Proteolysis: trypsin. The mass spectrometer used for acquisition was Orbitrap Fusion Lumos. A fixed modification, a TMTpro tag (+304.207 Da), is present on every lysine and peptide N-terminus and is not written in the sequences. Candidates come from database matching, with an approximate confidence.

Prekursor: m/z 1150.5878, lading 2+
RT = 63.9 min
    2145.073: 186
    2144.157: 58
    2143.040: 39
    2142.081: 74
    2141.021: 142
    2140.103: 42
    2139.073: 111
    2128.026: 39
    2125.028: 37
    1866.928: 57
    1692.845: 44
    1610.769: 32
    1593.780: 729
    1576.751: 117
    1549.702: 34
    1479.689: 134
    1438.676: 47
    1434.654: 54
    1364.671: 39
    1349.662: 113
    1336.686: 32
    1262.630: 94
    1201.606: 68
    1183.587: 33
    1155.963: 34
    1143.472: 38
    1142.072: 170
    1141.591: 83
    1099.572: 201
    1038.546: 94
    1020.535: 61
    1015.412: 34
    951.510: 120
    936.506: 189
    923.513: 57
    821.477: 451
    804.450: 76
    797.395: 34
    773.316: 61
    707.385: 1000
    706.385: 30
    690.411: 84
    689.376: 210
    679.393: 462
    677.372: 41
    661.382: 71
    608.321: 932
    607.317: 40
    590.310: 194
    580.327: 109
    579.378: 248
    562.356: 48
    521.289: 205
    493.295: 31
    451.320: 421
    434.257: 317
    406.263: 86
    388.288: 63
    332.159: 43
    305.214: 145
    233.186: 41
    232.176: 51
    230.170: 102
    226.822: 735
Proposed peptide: ESSVPFSYYDNQQK
Confidence in the match: almost certain
Monoisotopic mass: 2299.1618 Da | Error: -0.3 ppm | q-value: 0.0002 | Observed mass: 2299.161 Da
Assigned peaks:
whole tag 305.214
internal-PFS 332.159
a1 406.263
b1 434.257
y1 451.320
a2 493.295
b2 521.289
y2-NH3 562.356
y2 579.378
a3 580.327
b3-H2O 590.310
b3 608.321
a4 679.393
b4-H2O 689.376
y3-NH3 690.411
b4 707.385
internal-PFSYYD 773.316
y10++ 797.395
b5 804.450
y4 821.477
a6 923.513
y5 936.506
b6 951.510
b7-H2O 1020.535
b7 1038.546
y6 1099.572
prec-H2O++ 1141.591
prec-NH3++ 1142.072
b8-H2O 1183.587
b8 1201.606
y7 1262.630
y8 1349.662
b9 1364.671
b10 1479.689
y10-NH3 1576.751
y10 1593.780
y11 1692.845
y13 1866.928